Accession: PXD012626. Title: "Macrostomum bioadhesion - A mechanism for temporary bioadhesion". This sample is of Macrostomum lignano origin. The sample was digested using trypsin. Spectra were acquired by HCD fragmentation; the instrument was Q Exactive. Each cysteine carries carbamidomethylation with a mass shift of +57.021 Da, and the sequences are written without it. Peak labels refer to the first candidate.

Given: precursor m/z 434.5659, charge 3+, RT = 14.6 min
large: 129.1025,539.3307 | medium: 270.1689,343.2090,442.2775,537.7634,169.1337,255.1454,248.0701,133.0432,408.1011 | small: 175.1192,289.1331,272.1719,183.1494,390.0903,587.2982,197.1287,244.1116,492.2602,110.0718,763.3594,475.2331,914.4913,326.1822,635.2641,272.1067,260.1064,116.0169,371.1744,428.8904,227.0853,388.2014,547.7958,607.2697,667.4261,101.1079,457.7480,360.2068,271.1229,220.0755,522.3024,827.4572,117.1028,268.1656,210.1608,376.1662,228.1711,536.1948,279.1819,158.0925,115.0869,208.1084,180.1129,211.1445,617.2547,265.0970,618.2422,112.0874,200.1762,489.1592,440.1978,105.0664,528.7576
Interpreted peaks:
175.1192: y1 +R
272.1719: y2 +P
343.2090: y3 +A
442.2775: y4 +V
539.3307: y5 +P
270.1689: y5++
667.4261: y6 +K
827.4572: y7 +C
914.4913: y8 +S
457.7480: y8++
537.7634: y9++ +C
587.2982: y10++ +V
228.1711: b2 +KV
388.2014: b3 +C
475.2331: b4 +S
635.2641: b5 +C
763.3594: b6 +K
158.0925: y1-NH3
255.1454: y2-NH3
326.1822: y3-NH3
522.3024: y5-NH3
528.7576: y9-H2O++
210.1608: b2-H2O
211.1445: b2-NH3
371.1744: b3-NH3
617.2547: b5-H2O
618.2422: b5-NH3
101.1079: a1
200.1762: a2
360.2068: a3
607.2697: a5
428.8904: precursor-NH3+++
169.1337: PV-CO internal
197.1287: PV internal
220.0755: CS-CO internal
248.0701: CS internal
260.1064: VC internal
268.1656: PVA internal
289.1331: CK internal
376.1662: SCK internal
390.0903: CSC-H2O internal
408.1011: CSC internal
536.1948: CSCK internal
112.0874: immonium R-NH3
133.0432: immonium C(cam)
Sequences that fit:
1. KVCSCKPVAPR, probability 99%
PTMs: only the fixed ones
Elemental formula: C54H96N18O15S2
Calculated mass: 1300.6744 Da